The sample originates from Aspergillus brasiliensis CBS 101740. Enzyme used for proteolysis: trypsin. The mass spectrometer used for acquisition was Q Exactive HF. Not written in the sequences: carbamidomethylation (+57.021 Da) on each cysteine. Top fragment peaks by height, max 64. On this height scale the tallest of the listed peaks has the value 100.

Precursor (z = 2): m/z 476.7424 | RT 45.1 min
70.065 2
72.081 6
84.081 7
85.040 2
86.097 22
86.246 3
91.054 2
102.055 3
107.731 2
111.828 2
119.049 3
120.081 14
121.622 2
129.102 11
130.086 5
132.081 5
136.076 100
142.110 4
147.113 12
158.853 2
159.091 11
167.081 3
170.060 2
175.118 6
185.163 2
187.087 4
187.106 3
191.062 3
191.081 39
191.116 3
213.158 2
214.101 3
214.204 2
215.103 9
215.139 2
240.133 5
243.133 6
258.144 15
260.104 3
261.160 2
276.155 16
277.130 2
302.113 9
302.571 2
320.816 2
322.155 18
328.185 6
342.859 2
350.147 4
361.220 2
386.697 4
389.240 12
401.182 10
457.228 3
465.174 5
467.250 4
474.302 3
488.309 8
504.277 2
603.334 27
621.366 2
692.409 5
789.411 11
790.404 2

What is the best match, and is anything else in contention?
YWDVIEK
Match confidence: high, 99%
Lower-ranked matches: none in contention

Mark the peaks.
147.113 -> y1, 276.155 -> y2, 389.240 -> y3, 488.309 -> y4, 603.334 -> y5, 789.411 -> y6, 350.147 -> b2, 465.174 -> b3, 129.102 -> y1-H2O, 130.086 -> y1-NH3, 258.144 -> y2-H2O, 386.697 -> y6-NH3^2, 322.155 -> a2, 185.163 -> VI-CO internal, 187.106 -> DV-CO internal, 213.158 -> VI internal, 215.103 -> DV internal, 215.139 -> IE-CO internal, 243.133 -> IE internal, 302.113 -> WD internal, 328.185 -> DVI internal, 401.182 -> WDV internal, 457.228 -> DVIE internal, 72.081 -> imm(V), 84.081 -> imm(K-NH3), 86.097 -> imm(L/I), 102.055 -> imm(E), 136.076 -> imm(Y), 159.091 -> imm(W)

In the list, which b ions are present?
b2 and b3.

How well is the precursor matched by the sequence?
The calculated value is m/z 476.7424, and the resulting error is +0.1 ppm.